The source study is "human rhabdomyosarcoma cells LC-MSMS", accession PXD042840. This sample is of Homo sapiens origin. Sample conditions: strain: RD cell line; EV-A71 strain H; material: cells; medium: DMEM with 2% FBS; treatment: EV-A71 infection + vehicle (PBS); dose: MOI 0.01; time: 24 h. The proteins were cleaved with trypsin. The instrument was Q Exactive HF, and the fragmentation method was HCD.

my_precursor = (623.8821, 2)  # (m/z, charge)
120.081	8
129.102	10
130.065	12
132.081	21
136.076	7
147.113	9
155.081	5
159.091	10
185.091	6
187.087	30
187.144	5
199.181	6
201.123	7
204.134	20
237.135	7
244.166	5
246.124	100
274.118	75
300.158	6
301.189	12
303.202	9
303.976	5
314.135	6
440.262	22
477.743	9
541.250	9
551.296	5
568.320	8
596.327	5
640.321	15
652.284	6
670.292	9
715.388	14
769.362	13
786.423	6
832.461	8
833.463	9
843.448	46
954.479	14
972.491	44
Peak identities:
m/z 147.113: y1 +K
m/z 204.134: y2 +G
m/z 301.189: y3 +P
m/z 155.081: b2 +GP
m/z 129.102: y1-H2O
Suggested sequence: GPLAAGLGPLVPGK
Estimated confidence: weak, 60%
Other contenders: SIVGMTKVKVGK - very weak, 5%